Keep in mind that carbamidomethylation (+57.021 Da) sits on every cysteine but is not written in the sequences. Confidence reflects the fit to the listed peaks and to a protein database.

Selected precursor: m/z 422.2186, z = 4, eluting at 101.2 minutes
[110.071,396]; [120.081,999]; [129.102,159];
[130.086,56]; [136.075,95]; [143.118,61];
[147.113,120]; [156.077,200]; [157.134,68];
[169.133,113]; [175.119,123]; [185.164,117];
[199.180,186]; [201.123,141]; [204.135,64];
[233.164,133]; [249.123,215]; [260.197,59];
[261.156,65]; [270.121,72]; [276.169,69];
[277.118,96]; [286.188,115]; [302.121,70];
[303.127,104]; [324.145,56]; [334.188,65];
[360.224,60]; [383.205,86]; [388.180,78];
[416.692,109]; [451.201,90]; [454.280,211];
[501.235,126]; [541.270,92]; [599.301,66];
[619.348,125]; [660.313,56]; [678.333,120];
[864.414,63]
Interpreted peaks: Imm-H 110.07 | Imm-F 120.08 | y1 156.08 | a2 201.12 | internal-EF-CO 249.12 | y3 270.12 | internal-EF 277.12 | internal-HW 324.15 | internal-PVH 334.19 | y4 383.21 | y9^2 501.24 | y6 541.27 | y11^2 599.30 | y7 678.33 | y8 864.41
Proposed peptides: {"VEFLPVHWHSALGGH": "99%"}
Calculated monoisotopic mass: 1684.8474 Da; Mass error: -1.3 ppm; Explained intensity: 53%; Protein: SEC23-interacting protein (Sec23ip, Q6NZC7); Position in protein: 491-505; Neutral mass: 1684.845 Da; Specificity: one end was not made by the enzyme

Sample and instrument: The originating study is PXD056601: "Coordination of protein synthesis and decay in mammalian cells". The sample comes from Mus musculus. Protein digestion was performed with trypsin. Instrument used: Orbitrap Exploris 480. Fragmentation used: HCD.